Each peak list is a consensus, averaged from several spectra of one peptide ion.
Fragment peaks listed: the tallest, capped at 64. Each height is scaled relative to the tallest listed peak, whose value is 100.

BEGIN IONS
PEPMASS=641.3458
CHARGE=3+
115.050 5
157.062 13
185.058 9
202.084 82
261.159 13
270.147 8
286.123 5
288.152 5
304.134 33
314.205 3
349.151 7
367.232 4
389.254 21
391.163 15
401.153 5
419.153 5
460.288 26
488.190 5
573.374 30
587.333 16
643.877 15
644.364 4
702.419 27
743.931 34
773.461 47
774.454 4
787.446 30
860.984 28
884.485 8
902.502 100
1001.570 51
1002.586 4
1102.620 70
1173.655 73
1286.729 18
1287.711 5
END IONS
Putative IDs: {"SNFSSLLATVEAELAKGGK": "confident, 99%"}
Modifications: none
Molecular formula: C84H140N22O29
Intensity explained: 90%
Cleavages seen: 14 of 18
Annotation: 902.502 y9, 202.084 b2, 1173.655 y12, 1102.620 y11, 1001.570 y10, 773.461 y8, 743.931 y15²⁺, 787.446 y16²⁺, 573.374 y6, 860.984 y17²⁺, 702.419 y7, 460.288 y5, 389.254 y4, 1286.729 y13, 587.333 y12²⁺, 643.877 y13²⁺, 261.159 y3, 185.058 b2-NH3, 270.147 internal SSL-H2O, 884.485 y9-H2O, 349.151 b3, 1287.711 y13 iso1, 115.050 internal GG, 288.152 internal SSL, 419.153 b4-NH3, 1002.586 y10 iso1, 774.454 y8 iso1, 314.205 internal SLL

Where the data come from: Species: Zea mays. How were the ions fragmented? By CID.